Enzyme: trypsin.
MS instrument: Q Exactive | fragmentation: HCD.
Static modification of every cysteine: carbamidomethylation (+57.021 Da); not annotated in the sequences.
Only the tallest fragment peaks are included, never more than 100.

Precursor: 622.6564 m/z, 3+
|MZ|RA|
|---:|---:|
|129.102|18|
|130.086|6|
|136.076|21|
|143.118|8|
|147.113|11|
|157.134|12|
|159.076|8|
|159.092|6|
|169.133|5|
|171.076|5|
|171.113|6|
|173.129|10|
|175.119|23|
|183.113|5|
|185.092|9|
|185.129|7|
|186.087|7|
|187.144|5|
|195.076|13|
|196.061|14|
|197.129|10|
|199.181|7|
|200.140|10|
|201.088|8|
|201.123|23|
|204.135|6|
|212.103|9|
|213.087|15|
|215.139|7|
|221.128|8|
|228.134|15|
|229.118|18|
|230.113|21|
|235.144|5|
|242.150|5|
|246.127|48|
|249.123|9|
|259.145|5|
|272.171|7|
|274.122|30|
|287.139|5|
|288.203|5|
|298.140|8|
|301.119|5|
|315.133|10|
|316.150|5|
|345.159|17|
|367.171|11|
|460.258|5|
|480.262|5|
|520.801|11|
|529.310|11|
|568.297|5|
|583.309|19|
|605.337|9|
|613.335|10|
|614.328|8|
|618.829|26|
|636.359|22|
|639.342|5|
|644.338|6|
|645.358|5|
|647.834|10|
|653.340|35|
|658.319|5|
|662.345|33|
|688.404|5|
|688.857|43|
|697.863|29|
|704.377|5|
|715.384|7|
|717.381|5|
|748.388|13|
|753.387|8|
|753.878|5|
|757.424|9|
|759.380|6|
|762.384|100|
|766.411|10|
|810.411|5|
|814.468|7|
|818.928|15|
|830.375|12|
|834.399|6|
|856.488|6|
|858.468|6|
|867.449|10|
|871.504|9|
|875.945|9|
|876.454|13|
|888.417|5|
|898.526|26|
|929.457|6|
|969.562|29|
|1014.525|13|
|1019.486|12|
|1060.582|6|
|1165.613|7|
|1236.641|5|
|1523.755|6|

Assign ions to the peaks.
762.384 -> b14++ | 688.857 -> b13-H2O++ | 653.340 -> b12-H2O++ | 662.345 -> b12++ | 697.863 -> b13++ | 618.829 -> b11++ | 636.359 -> b5 | 230.113 -> b2 | 583.309 -> b10++ | 818.928 -> b15++ | 213.087 -> b2-NH3 | 876.454 -> b16++ isotope | 367.171 -> b3 | 212.103 -> b2-H2O | 875.945 -> b16++ | 1165.613 -> b10 | 929.457 -> y9 | 1523.755 -> b14 | 480.262 -> b4 | 810.411 -> b15-NH3++ | 1236.641 -> b11

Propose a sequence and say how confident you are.
TQHLRPGFLDASAELNP
Reliability: 99%
Alternatives: -

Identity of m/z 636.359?
At m/z 636.359 the ion is b5, which denotes the first 5 residues (TQHLR), charge 1+.

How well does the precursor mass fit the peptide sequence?
Error +2.3 ppm vs. calculated m/z 622.6550.

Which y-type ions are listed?
y9.